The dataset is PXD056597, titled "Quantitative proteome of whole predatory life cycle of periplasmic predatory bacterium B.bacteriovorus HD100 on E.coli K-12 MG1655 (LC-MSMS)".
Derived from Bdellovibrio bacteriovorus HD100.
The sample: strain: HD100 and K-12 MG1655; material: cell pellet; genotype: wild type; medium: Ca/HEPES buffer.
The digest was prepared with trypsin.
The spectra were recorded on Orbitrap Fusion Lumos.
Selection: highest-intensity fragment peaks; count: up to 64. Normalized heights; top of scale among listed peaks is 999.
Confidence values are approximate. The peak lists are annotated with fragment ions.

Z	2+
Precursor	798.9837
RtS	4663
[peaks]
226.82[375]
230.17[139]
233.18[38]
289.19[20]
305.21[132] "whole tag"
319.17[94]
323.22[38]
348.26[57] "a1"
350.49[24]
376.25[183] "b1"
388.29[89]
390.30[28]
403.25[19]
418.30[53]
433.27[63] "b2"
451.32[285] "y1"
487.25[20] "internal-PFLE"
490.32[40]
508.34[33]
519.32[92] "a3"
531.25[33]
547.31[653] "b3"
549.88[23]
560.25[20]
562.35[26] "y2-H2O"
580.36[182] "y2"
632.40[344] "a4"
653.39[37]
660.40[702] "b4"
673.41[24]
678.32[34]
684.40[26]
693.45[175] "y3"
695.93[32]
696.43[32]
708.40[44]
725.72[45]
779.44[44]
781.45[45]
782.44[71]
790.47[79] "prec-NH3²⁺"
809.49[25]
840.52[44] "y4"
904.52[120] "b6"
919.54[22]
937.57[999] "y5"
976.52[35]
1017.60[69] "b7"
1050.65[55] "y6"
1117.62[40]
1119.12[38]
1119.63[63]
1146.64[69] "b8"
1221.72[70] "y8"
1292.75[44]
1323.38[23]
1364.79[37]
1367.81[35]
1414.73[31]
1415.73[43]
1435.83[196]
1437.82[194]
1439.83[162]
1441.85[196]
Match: (tmtpro)-AGNIPFLEK(tmtpro)
Certainty: 0.99
Other possibilities: none
Modifications: a TMTpro tag on the N-terminus and a TMTpro tag on K9
Elemental formula: C62[13C]14H123N13[15N]4O19
Monoisotopic mass: 1595.9532 Da
Precursor error: -0.2 ppm
Share of listed intensity explained: 62%
Backbone bonds with an ion: 8 of 8
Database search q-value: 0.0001
Protein match: Riboflavin biosynthesis protein (ribC, Q6MMW6)
Position in protein: 133-141
Species: Bdellovibrio bacteriovorus
Order not shown by the fragments: none